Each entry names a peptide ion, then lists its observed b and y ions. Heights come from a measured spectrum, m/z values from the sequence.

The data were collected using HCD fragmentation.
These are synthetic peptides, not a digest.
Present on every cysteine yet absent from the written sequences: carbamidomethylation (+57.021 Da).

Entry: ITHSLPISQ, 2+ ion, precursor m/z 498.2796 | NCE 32
147.08,"0.72" y1;
215.14,"0.02" b2;
234.11,"1.00" y2;
325.19,"0.13" b6^2+;
352.20,"0.15" b3;
439.23,"0.35" b4;
444.25,"0.09" y4;
552.31,"0.38" b5;
649.37,"0.15" b6;
762.45,"0.11" b7

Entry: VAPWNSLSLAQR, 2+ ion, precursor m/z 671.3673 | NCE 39
171.11,"0.10" b2;
175.12,"0.29" y1;
268.17,"0.02" b3;
303.18,"0.08" y2;
374.21,"0.17" y3;
487.30,"0.14" y4;
574.33,"0.49" y5;
586.31,"0.08" y10^2+;
687.41,"0.26" y6;
774.45,"0.47" y7;
888.49,"1.00" y8;
1074.57,"0.42" y9;
1171.62,"0.14" y10

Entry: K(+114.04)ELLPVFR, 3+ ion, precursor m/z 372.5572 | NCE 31
175.12,"0.15" y1;
259.66,"0.23" y4^2+;
322.19,"0.21" y2;
372.19,"0.17" b2;
421.26,"0.26" y3;
485.27,"0.47" b3;
518.31,"1.00" y4;
598.36,"0.05" b4;
631.39,"0.04" y5;
744.48,"0.01" y6

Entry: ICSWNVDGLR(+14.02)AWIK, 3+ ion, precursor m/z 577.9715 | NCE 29
147.11,"0.08" y1;
260.20,"0.04" y2;
274.12,"0.24" b2;
361.15,"0.02" b3;
429.27,"0.05" y7^2+;
486.78,"0.01" y8^2+;
536.32,"0.05" y9^2+;
593.34,"0.16" y10^2+;
686.38,"0.19" y11^2+;
729.90,"1.00" y12^2+;
809.91,"0.56" y13^2+;
857.54,"0.09" y7;
972.56,"0.13" y8;
1071.63,"0.05" y9;
1185.67,"0.08" y10

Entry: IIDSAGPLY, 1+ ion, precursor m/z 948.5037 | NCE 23
227.18,"0.02" b2;
295.17,"0.03" y2;
342.20,"0.03" b3;
392.22,"0.78" y3;
429.23,"0.03" b4;
449.24,"1.00" y4;
500.27,"0.16" b5;
520.28,"0.23" y5;
557.29,"0.34" b6;
607.31,"0.18" y6;
654.35,"0.16" b7;
722.34,"0.20" y7;
767.43,"0.65" b8;
835.42,"0.02" y8

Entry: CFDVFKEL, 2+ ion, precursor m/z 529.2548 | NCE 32
132.10,"0.27" y1;
261.14,"0.05" y2;
308.11,"0.40" b2;
389.24,"0.61" y3;
423.13,"1.00" b3;
463.71,"0.08" b7^2+;
522.20,"0.23" b4;
536.31,"0.53" y4;
635.38,"0.14" y5;
669.27,"0.10" b5;
750.40,"0.58" y6;
897.47,"0.13" y7;
926.41,"0.18" b7

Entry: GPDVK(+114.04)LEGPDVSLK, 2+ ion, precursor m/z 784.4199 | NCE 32
147.11,"0.19" y1;
155.08,"0.14" b2;
260.20,"0.12" y2;
270.11,"0.87" b3;
347.23,"0.38" y3;
369.18,"0.28" b4;
446.30,"0.22" y4;
600.34,"0.12" y10^2+;
611.31,"0.36" b5;
649.87,"0.09" y11^2+;
658.38,"0.21" y6;
715.40,"0.82" y7;
724.40,"0.20" b6;
755.91,"0.12" y13^2+;
844.44,"0.62" y8;
853.44,"0.25" b7;
910.46,"0.05" b8;
957.53,"1.00" y9;
1122.54,"0.04" b10;
1199.66,"0.67" y10;
1221.61,"0.07" b11;
1298.73,"0.09" y11;
1308.64,"0.04" b12;
1413.76,"0.13" y12

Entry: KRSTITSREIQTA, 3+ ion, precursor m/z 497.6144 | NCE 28
191.10,"0.24" y2;
293.69,"0.03" b5^2+;
319.16,"0.01" y3;
344.21,"0.01" b6^2+;
465.78,"0.01" b8^2+;
530.30,"0.05" b9^2+;
586.37,"0.02" b5;
586.84,"0.26" b10^2+;
650.87,"1.00" b11^2+;
701.39,"0.17" b12^2+;
804.42,"0.01" y7;
905.47,"0.02" y8

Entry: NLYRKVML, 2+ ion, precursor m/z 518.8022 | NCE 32
132.10,"0.44" y1;
228.13,"0.19" b2;
263.14,"0.31" y2;
387.73,"0.29" b6^2+;
405.24,"0.20" y6^2+;
453.25,"0.09" b7^2+;
461.78,"0.12" y7^2+;
646.41,"0.11" y5;
675.39,"0.42" b5;
774.46,"0.43" b6;
809.47,"1.00" y6;
905.50,"0.14" b7;
922.55,"0.11" y7